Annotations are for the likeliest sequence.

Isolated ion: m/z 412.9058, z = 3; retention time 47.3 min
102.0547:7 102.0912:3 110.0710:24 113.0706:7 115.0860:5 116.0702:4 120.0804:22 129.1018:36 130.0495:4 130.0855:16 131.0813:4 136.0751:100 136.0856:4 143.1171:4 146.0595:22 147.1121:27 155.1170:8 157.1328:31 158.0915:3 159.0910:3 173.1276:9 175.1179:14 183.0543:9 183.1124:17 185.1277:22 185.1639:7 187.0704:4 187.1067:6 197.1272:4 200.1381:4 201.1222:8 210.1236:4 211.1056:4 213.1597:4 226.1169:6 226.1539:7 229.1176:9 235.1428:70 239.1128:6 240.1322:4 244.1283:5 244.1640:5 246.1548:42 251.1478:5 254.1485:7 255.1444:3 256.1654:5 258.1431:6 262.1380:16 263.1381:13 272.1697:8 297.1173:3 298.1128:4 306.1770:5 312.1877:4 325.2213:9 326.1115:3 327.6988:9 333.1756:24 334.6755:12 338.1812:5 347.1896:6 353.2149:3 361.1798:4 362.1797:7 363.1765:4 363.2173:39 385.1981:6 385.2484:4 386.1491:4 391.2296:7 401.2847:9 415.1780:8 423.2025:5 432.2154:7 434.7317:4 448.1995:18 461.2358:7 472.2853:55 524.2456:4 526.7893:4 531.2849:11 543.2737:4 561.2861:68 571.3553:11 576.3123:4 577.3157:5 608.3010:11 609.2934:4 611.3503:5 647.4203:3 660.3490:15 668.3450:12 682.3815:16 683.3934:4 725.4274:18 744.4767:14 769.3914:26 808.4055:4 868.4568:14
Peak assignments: 175.1179 y_1 +R | 246.1548 y_2 +A | 361.1798 y_3 +D | 432.2154 y_4 +A | 531.2849 y_5 +V | 668.3450 y_6 +H | 334.6755 y_6 2+ | 769.3914 y_7 +T | 385.1981 y_7 2+ | 868.4568 y_8 +V | 434.7317 y_8 2+ | 526.7893 y_10 2+ +AI | 185.1277 b_2 +LA | 256.1654 b_3 +A | 158.0915 y_1-NH3 | 157.1328 a_2 | 338.1812 int(VTH) | 110.0710 imm. H
Peptide call: LAAIVTHVADAR 0.99
Elemental formula: C54H93N17O16
Calculated mass: 1235.6986 Da
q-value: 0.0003
Protein's organism: Blautia producta
Measured neutral mass: 1235.696 Da
Stretches of unproven order: L1-A2

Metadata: Derived from Blautia producta ATCC 27340 = DSM 2950. Peptides were generated by digestion with trypsin. Fragmentation method: HCD.